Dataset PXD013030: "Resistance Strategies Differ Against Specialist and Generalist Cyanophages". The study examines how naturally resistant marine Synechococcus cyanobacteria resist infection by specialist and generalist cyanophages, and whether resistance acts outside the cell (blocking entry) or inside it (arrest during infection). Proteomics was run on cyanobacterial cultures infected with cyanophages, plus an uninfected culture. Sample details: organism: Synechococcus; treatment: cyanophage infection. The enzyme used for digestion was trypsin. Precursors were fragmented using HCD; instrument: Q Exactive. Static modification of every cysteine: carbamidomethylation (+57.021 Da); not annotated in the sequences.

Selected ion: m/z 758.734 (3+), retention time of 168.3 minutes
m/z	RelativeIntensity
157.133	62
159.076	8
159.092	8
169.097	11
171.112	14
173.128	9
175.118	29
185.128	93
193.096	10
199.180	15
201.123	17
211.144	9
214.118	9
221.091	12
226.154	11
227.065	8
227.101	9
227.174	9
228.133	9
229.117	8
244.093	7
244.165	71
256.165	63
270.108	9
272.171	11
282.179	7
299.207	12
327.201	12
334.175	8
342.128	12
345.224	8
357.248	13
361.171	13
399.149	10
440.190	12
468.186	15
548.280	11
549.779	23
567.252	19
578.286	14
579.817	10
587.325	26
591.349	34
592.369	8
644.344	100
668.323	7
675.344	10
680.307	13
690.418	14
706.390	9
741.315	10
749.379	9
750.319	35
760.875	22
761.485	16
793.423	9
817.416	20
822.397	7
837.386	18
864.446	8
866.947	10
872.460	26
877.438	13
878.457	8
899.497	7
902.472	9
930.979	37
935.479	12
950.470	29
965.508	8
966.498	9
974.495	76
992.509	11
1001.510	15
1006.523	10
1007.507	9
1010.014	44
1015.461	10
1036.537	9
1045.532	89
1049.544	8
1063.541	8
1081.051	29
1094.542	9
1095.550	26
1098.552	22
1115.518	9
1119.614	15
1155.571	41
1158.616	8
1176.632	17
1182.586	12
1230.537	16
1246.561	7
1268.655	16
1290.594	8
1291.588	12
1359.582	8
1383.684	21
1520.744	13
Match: LAAASGAVLHDLGPEDLGGGQGLR
Est. probability: 0.99
Modified residues: none
Formula: C97H160N30O33
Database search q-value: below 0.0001
Labelled peaks:
y7	644.34
b2	185.13
y22^2+	1045.53
y20^2+	974.50
b3	256.17
a2	157.13
y21^2+	1010.01
y12	1155.57
y19^2+	930.98
y23^2+	1081.05
y1	175.12
y9	872.46
y6	587.33
y11^2+	549.78
y15^2+	760.88
y11	1098.55
y14	1383.68
y16^2+	817.42
internal DL-CO	201.12
b13	1176.63
y13	1268.66
b12	1119.61
internal AV	171.11
y12^2+	578.29
y15	1520.74
a4	299.21
b4	327.20
internal PED	342.13
b11	1006.52
internal GPED	399.15
b13-H2O^2+	579.82
y17^2+	866.95
internal AAA	214.12
internal PE	227.10
internal GAV	228.13
y18^2+	902.47
y3	345.22
b13-H2O	1158.62
internal AS	159.08
internal DL	229.12